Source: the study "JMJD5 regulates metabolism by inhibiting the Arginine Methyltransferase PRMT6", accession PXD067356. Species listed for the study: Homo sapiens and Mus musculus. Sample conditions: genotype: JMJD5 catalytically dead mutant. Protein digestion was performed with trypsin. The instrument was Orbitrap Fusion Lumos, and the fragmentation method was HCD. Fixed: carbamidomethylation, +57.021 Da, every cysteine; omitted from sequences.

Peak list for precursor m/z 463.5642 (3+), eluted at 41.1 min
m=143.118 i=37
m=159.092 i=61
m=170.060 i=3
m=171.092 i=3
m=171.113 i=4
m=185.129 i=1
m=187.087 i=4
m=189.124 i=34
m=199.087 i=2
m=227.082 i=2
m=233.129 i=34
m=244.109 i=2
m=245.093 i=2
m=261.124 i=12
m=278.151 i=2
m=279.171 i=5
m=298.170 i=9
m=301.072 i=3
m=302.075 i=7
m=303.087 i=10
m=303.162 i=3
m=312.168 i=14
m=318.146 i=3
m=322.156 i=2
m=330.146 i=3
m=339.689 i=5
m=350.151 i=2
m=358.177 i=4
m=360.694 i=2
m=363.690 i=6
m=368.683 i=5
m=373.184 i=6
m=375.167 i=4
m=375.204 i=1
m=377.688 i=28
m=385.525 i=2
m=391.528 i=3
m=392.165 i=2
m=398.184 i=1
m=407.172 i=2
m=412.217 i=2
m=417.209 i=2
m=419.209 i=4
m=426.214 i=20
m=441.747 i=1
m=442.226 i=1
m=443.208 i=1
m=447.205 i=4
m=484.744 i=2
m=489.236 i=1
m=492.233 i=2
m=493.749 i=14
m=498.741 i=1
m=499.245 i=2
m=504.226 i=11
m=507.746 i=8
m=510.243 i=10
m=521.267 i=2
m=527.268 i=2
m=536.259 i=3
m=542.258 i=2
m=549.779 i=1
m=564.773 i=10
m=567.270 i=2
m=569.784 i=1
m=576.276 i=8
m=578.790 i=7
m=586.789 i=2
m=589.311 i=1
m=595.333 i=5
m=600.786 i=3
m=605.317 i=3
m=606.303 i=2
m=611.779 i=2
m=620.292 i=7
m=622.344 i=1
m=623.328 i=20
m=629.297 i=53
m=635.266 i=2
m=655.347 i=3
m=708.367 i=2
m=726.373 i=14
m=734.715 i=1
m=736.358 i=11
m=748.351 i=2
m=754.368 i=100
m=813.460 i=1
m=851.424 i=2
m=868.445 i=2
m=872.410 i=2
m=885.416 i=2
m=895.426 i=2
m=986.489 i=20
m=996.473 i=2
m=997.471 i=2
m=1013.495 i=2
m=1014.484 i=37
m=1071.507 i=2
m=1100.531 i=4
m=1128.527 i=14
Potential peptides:
1. ESRHLMPYWGI	0.99
Calculated mass: 1387.6707 Da
Explained intensity: 70%
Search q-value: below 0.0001
Observed mass: 1387.671 Da
Matched peaks: 189.124 = y_2, 375.204 = y_3, 373.184 = b_3, 510.243 = b_4, 623.328 = b_5, 312.168 = b_5²⁺, 754.368 = b_6, 377.688 = b_6²⁺, 851.424 = b_7, 426.214 = b_7²⁺, 1014.484 = b_8, 507.746 = b_8²⁺, 600.786 = b_9²⁺, 629.297 = b_10²⁺, 171.113 = y_2-H2O, 492.233 = b_4-H2O, 605.317 = b_5-H2O, 606.303 = b_5-NH3, 303.162 = b_5-H2O²⁺, 736.358 = b_6-H2O, 368.683 = b_6-H2O²⁺, 417.209 = b_7-H2O²⁺, 996.473 = b_8-H2O, 498.741 = b_8-H2O²⁺, 620.292 = b_10-H2O²⁺, 595.333 = a_5, 726.373 = a_6, 986.489 = a_8, 233.129 = int(PY-CO), 244.109 = int(WG), 261.124 = int(PY), 322.156 = int(YW-CO), 350.151 = int(YW), 392.165 = int(MPY), 407.172 = int(YWG), 447.205 = int(PYW), 504.226 = int(PYWG), 159.092 = imm W, 499.245 = b_8-H2O²⁺ iso1